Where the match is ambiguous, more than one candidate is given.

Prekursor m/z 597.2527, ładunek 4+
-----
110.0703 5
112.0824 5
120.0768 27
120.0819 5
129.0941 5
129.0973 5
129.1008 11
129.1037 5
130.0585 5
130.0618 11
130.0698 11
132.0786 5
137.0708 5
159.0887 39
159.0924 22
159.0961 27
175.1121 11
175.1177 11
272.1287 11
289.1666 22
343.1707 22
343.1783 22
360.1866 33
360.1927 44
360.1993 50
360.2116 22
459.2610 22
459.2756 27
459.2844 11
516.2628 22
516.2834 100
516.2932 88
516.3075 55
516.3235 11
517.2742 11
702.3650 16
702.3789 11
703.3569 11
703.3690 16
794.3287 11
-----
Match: LTGKHETSSM(+15.99)S(+79.97)DFS(+79.97)WGVANR (very low, 5%); alternatively LTGKHETSS(+79.97)M(+15.99)SDFS(+79.97)WGVANR (very low, 5%); alternatively LTGKHETS(+79.97)SM(+15.99)S(+79.97)DFSWGVANR (very low, 5%); alternatively LTGKHETS(+79.97)S(+79.97)M(+15.99)SDFSWGVANR (very low, 5%); alternatively anything else (medium, 80%)
Too few site-determining ions to place the modification firmly.
Observed mass: 2384.982 Da
Matched peaks, assuming the first:
-----
110.0703 5 (immonium H)
112.0824 5 (?)
120.0768 27 (?)
120.0819 5 (immonium F)
129.0941 5 (?)
129.0973 5 (?)
129.1008 11 (?)
129.1037 5 (?)
130.0585 5 (?)
130.0618 11 (?)
130.0698 11 (?)
132.0786 5 (?)
137.0708 5 (?)
159.0887 39 (?)
159.0924 22 (immonium W)
159.0961 27 (?)
175.1121 11 (?)
175.1177 11 (y(1))
272.1287 11 (?)
289.1666 22 (y(2))
343.1707 22 (y(3)-NH3)
343.1783 22 (internal WGV)
360.1866 33 (?)
360.1927 44 (?)
360.1993 50 (y(3))
360.2116 22 (?)
459.2610 22 (y(4))
459.2756 27 (?)
459.2844 11 (?)
516.2628 22 (?)
516.2834 100 (?)
516.2932 88 (y(5))
516.3075 55 (?)
516.3235 11 (?)
517.2742 11 (?)
702.3650 16 (y(6))
702.3789 11 (?)
703.3569 11 (?)
703.3690 16 (?)
794.3287 11 (?)
-----

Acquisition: In terms of species, the sample is from Chlamydomonas reinhardtii. The protease here was trypsin. Measured on TripleTOF 5600.